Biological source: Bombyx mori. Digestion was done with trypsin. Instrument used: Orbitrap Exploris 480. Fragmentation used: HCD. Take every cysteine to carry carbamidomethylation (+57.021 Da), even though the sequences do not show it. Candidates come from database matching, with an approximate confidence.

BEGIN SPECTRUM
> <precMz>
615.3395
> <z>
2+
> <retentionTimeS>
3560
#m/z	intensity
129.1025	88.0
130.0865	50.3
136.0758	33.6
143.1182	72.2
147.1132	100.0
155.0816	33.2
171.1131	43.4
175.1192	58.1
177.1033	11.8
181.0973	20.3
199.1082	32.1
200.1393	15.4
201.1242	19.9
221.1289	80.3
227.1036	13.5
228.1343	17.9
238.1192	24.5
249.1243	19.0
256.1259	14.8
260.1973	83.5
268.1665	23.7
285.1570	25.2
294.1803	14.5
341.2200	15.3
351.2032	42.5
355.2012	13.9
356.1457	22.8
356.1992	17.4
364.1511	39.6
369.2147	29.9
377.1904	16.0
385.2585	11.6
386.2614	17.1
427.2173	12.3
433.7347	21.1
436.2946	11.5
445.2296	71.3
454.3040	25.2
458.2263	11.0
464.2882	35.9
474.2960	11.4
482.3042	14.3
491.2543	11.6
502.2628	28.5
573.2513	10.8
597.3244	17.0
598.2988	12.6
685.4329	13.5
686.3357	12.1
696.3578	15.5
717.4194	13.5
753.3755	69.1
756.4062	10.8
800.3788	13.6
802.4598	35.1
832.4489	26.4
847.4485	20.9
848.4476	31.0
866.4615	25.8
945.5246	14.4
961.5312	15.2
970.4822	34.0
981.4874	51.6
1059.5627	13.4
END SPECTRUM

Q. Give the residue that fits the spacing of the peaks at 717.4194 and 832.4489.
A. With a residue mass of 115.0269, aspartate (D) matches the gap of 115.0295.

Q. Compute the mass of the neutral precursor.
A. The expression (m/z − 1.00728) × 2 evaluates to 1228.664 Da.

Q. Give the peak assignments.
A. 147.1132 [y1 +K]; 260.1973 [y2 +I]; 474.2960 [y4 +VD]; 717.4194 [y6 +KD]; 832.4489 [y7 +D]; 945.5246 [y8 +L]; 1059.5627 [y9 +N]; 171.1131 [b2 +GL]; 285.1570 [b3 +N]; 970.4822 [b9]; 129.1025 [y1-H2O]; 130.0865 [y1-NH3]; 143.1182 [a2]; 341.2200 [int LNL]; 458.2263 [int DKDV]

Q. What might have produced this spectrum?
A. GLNLDKDVDIK [very high]